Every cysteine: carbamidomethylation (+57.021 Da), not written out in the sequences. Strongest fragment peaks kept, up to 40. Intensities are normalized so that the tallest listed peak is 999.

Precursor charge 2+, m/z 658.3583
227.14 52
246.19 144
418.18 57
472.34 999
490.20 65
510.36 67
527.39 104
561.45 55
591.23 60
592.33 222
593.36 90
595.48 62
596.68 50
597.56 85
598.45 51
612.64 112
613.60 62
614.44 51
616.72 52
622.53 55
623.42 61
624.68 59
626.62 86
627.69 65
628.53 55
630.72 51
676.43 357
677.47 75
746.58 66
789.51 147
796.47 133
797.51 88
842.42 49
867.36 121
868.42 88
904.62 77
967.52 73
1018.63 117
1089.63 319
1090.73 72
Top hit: ILANDIN(+0.98)ALETK, 0.98
Mods: deamidation on N7
Formula: C57H98N14O21
Monoisotopic mass: 1314.7031 Da
Mass error: -0.8 ppm
Bond coverage: 6 of 11
Source protein: Protein EMP47 (EMP47, P43555)
Residues: 315-326
Protein's organism: Saccharomyces cerevisiae
Neutral mass: 1314.702 Da
Order not shown by the fragments: A8-K12
Peak labels:
227.14 → b2
472.34 → y4-H2O
510.36 → b5-NH3
527.39 → b5
561.45 → y5
622.53 → b6-H2O
623.42 → b6-NH3
676.43 → y6
677.47 → y6 isotope
789.51 → y7
904.62 → y8
1018.63 → y9
1089.63 → y10
1090.73 → y10 isotope

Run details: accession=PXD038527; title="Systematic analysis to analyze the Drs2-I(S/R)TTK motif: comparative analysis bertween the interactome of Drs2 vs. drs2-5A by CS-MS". The sample was sourced from Saccharomyces cerevisiae. Cryogenic lysis, DSSO crosslinking, GFP-Trap pull-down with stringent urea washes, on-bead reduction, alkylation and trypsin digestion, desalting; nanoLC C18 reversed-phase on LTQ-Orbitrap Velos Pro, positive mode, DDA top-20 CID. Proteolysis was carried out with trypsin. For these measurements the instrument was LTQ Orbitrap Velos and fragmentation was done by CID. Fragment masses are of low resolution, good to about 0.5 m/z.